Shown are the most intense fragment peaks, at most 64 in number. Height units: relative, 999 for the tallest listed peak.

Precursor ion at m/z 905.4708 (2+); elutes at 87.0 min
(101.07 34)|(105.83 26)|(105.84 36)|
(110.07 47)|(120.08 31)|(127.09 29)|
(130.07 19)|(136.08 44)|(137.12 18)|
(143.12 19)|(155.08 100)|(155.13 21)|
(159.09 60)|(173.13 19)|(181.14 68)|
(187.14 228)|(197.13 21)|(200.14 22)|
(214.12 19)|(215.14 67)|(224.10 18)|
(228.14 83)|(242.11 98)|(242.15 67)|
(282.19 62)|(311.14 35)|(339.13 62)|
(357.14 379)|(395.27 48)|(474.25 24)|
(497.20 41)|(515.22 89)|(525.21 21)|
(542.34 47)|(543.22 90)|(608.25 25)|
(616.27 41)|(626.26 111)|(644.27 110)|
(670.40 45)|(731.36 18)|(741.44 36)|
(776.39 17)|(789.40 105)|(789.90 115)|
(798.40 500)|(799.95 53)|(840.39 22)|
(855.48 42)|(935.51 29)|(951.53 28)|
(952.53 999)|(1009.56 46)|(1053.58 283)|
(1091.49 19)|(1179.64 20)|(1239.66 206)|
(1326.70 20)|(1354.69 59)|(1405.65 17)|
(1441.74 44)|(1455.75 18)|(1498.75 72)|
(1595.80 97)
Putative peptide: TLPGSDWTPNAQFITR[+6.0201]
Probability: 99%
Matched intensity: 78%
Protein: Methionine--tRNA ligase, cytoplasmic (MARS1, P56192)
Species: Homo sapiens
Peak identities:
(101.07 34) (immonium Q)|(105.83 26) (?)|(105.84 36) (?)|
(110.07 47) (?)|(120.08 31) (immonium F)|(127.09 29) (int PG-CO)|
(130.07 19) (?)|(136.08 44) (?)|(137.12 18) (?)|
(143.12 19) (?)|(155.08 100) (int PG)|(155.13 21) (?)|
(159.09 60) (immonium W)|(173.13 19) (?)|(181.14 68) (y1)|
(187.14 228) (a2)|(197.13 21) (b2-H2O)|(200.14 22) (?)|
(214.12 19) (?)|(215.14 67) (b2)|(224.10 18) (int PGS-H2O)|
(228.14 83) (?)|(242.11 98) (int PGS)|(242.15 67) (?)|
(282.19 62) (y2)|(311.14 35) (?)|(339.13 62) (?)|
(357.14 379) (int PGSD)|(395.27 48) (y3)|(474.25 24) (?)|
(497.20 41) (?)|(515.22 89) (?)|(525.21 21) (?)|
(542.34 47) (y4)|(543.22 90) (int PGSDW)|(608.25 25) (?)|
(616.27 41) (?)|(626.26 111) (?)|(644.27 110) (int PGSDWT)|
(670.40 45) (y5)|(731.36 18) (?)|(741.44 36) (y6)|
(776.39 17) (?)|(789.40 105) (y14-H2O^2+)|(789.90 115) (y14-H2O^2+ iso1)|
(798.40 500) (y14^2+)|(799.95 53) (?)|(840.39 22) (b8-H2O)|
(855.48 42) (y7)|(935.51 29) (y8-NH3)|(951.53 28) (?)|
(952.53 999) (y8)|(1009.56 46) (?)|(1053.58 283) (y9)|
(1091.49 19) (?)|(1179.64 20) (?)|(1239.66 206) (y10)|
(1326.70 20) (?)|(1354.69 59) (y11)|(1405.65 17) (?)|
(1441.74 44) (?)|(1455.75 18) (?)|(1498.75 72) (y13)|
(1595.80 97) (y14)

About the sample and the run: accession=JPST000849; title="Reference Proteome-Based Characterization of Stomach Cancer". Sampled organism(s): Homo sapiens. Sample conditions: strain: SNU-16; material: cells; health: stomach cancer; fraction: fraction 6. Protease used: trypsin. Fragmentation was carried out by HCD, with Q Exactive as the instrument.